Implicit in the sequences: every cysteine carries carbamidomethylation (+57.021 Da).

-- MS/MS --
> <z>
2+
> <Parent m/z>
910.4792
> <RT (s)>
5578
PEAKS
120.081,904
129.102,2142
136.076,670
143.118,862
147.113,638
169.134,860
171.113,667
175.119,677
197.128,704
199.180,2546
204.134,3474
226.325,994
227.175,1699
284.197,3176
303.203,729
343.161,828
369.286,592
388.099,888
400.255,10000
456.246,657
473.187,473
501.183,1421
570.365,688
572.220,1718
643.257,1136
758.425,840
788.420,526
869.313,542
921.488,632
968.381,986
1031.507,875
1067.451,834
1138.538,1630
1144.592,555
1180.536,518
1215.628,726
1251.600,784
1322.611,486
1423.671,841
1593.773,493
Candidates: {"ILGLGDLGCYGMGIPVGK": 0.99}
PTMs: only the fixed ones
Formula: C81H134N20O23S2
Monoisotopic mass: 1818.9372 Da
Precursor mass error: +3.6 ppm
Explained intensity: 68%
Bond coverage: 11 of 17
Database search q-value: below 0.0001
Order not shown by the fragments: G5-L7, G8-C9, G11-M12, G13-I14
Identified fragments:
- y4, 400.255
- y2, 204.134
- b3, 284.197
- a2, 199.180
- y1-H2O, 129.102
- b2, 227.175
- y11, 1138.538
- int. LG-CO, 143.118
- int. PV-CO, 169.134
- y14, 1423.671
- y8, 758.425
- int. GLGD, 343.161
- y3, 303.203
- int. PV, 197.128
- y6, 570.365
- Y immonium, 136.076
- int. LG, 171.113
- y1, 147.113
- y9, 921.488
- y16, 1593.773
Likely also present: MTDQEAIQDLWQWR [z=2] - y1 175.119, y5 788.420, y7 1031.507, y8 1144.592, y9 1215.628

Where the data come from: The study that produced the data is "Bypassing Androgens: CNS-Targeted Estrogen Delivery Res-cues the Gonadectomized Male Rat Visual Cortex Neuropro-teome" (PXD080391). The sample analysed here came from Rattus norvegicus. Sample conditions: strain: Brown Norway; material: visual cortex; treatment: orchiectomy. The proteins underwent trypsin digestion. Source instrument: Orbitrap Exploris 480.